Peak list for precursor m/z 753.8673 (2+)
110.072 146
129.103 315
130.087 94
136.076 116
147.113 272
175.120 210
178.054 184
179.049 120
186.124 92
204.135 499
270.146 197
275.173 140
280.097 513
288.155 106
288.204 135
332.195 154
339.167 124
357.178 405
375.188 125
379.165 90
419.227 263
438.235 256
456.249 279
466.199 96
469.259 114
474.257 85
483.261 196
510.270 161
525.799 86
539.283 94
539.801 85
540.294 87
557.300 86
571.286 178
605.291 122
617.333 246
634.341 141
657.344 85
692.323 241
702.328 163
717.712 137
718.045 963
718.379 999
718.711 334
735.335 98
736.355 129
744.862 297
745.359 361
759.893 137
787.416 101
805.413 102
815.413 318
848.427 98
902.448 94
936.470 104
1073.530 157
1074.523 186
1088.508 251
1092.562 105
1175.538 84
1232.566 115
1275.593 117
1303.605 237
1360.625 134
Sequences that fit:
1. RDQ[Deamidated]AVMISGESGAGK (confidence 0.95)
Monoisotopic mass: 1505.7144 Da
Share of listed intensity explained: 36%
Backbone bonds with an ion: 9 of 14
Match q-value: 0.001
From protein: Unconventional myosin-Ic (Myo1c, Q9WTI7)
Position in protein: 132-146
Measured neutral mass: 1505.720 Da
Order not shown by the fragments: R1-V5, G9-E10
Fragment annotation: 147.11 = y1, 204.14 = y2, 275.17 = y3, 332.20 = y4, 419.23 = y5, 605.29 = y7, 692.32 = y8, 805.41 = y9, 571.29 = b5, 702.33 = b6, 815.41 = b7, 902.45 = b8, 1088.51 = b10, 1175.54 = b11, 1232.57 = b12, 1303.61 = b13, 1360.63 = b14, 129.10 = y1-H2O, 130.09 = y1-NH3, 186.12 = y2-H2O, 787.42 = a7, 744.86 = p-H2O++, 745.36 = p-NH3++

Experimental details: Material from Mus musculus was analysed. Conditions of this sample: strain: C2C12; material: cells; treatment: lactate; dose: 50 mM; extract: anti-lactyl-lysine immunoprecipitation. Proteolysis: trypsin. Instrument: Orbitrap Exploris 480; fragmentation: HCD.